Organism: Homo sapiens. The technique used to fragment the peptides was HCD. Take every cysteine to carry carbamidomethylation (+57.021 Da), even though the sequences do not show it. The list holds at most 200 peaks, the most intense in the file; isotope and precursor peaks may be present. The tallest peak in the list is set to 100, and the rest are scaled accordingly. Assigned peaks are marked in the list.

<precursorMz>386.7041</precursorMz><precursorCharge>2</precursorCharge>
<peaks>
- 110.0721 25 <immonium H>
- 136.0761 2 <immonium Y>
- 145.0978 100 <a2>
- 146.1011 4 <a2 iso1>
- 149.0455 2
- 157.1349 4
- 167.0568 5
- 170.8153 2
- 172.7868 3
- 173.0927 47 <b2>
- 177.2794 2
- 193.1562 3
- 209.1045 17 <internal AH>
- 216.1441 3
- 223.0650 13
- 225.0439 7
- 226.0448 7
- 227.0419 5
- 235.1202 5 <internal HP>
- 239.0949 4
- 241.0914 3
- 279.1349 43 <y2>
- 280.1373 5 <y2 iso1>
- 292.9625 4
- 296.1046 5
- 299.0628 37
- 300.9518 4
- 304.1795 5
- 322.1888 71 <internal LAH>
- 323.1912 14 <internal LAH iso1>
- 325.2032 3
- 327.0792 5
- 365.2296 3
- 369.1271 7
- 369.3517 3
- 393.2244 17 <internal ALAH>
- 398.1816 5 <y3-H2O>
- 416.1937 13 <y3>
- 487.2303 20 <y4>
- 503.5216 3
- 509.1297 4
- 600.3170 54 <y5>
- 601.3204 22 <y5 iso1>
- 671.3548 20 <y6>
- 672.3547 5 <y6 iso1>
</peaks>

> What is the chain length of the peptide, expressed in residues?
7 residues in total.

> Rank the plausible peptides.
TALAHPY 99%

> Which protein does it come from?
Cyclin-dependent kinase 3 (CDK3, Q00526), residues 279 to 285.

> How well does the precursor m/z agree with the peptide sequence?
Expected m/z 386.7030; deviation +2.7 ppm.

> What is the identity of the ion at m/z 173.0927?
The peak at m/z 173.0927 comes from b2, that is, the first 2 residues (TA), charge 1+.